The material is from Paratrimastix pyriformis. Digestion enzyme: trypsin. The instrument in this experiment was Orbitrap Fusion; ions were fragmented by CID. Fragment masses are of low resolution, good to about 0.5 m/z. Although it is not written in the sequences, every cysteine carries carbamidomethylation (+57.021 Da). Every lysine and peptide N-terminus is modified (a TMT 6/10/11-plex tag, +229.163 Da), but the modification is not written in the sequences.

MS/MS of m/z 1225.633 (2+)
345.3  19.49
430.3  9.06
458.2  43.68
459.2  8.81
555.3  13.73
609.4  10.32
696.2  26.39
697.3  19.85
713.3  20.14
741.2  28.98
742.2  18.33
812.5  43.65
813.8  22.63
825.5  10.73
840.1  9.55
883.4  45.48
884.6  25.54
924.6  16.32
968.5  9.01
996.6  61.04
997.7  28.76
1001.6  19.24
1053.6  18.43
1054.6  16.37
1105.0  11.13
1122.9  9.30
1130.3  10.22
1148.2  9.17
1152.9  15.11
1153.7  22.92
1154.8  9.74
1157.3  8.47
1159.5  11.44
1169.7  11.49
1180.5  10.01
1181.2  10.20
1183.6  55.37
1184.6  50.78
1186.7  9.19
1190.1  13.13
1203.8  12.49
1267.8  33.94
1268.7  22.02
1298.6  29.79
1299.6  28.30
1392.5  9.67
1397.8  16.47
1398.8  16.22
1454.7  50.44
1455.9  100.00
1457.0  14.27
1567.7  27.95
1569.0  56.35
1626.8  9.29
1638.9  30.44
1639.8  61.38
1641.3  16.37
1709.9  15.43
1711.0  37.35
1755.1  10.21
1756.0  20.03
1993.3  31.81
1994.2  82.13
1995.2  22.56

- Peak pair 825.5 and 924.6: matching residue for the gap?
  A difference of 99.1 is observed; it matches valine (V), residue mass 99.1.

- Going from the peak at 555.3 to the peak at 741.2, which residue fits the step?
  The observed gap, 185.9, agrees with the residue mass of tryptophan (W), 186.1.

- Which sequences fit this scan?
  DLPWAALGVDCVVESTGIYR
Reliability: 99%
Also possible: none

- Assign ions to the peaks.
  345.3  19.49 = b1
430.3  9.06 = a2
458.2  43.68 = b2
459.2  8.81 = b2 iso1
555.3  13.73 = b3
609.4  10.32 = y5
696.2  26.39 = y6
697.3  19.85 = ?
713.3  20.14 = ?
741.2  28.98 = b4
742.2  18.33 = ?
812.5  43.65 = b5
813.8  22.63 = ?
825.5  10.73 = y7
840.1  9.55 = ?
883.4  45.48 = b6
884.6  25.54 = b6 iso1
924.6  16.32 = y8
968.5  9.01 = a7
996.6  61.04 = b7
997.7  28.76 = b7 iso1
1001.6  19.24 = ?
1053.6  18.43 = b8
1054.6  16.37 = ?
1105.0  11.13 = ?
1122.9  9.30 = ?
1130.3  10.22 = ?
1148.2  9.17 = ?
1152.9  15.11 = b9
1153.7  22.92 = ?
1154.8  9.74 = ?
1157.3  8.47 = ?
1159.5  11.44 = ?
1169.7  11.49 = ?
1180.5  10.01 = ?
1181.2  10.20 = ?
1183.6  55.37 = y10
1184.6  50.78 = y10 iso1
1186.7  9.19 = ?
1190.1  13.13 = ?
1203.8  12.49 = ?
1267.8  33.94 = b10
1268.7  22.02 = b10 iso1
1298.6  29.79 = y11
1299.6  28.30 = y11 iso1
1392.5  9.67 = ?
1397.8  16.47 = y12
1398.8  16.22 = y12 iso1
1454.7  50.44 = y13
1455.9  100.00 = ?
1457.0  14.27 = ?
1567.7  27.95 = y14
1569.0  56.35 = ?
1626.8  9.29 = ?
1638.9  30.44 = y15
1639.8  61.38 = ?
1641.3  16.37 = ?
1709.9  15.43 = y16
1711.0  37.35 = ?
1755.1  10.21 = b14
1756.0  20.03 = ?
1993.3  31.81 = y18
1994.2  82.13 = ?
1995.2  22.56 = ?

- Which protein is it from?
  Glyceraldehyde-3-phosphate dehydrogenase (GAPDH3, A0SNX1), residues 92 to 111.

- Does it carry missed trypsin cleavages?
  Count: 0.

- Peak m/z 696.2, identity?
  mz=696.2; ion=y6; description=the last 6 residues (STGIYR), charge 1+

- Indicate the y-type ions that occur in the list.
  y5, y6, y7, y8, y10, y11, y12, y13, y14, y15, y16 and y18.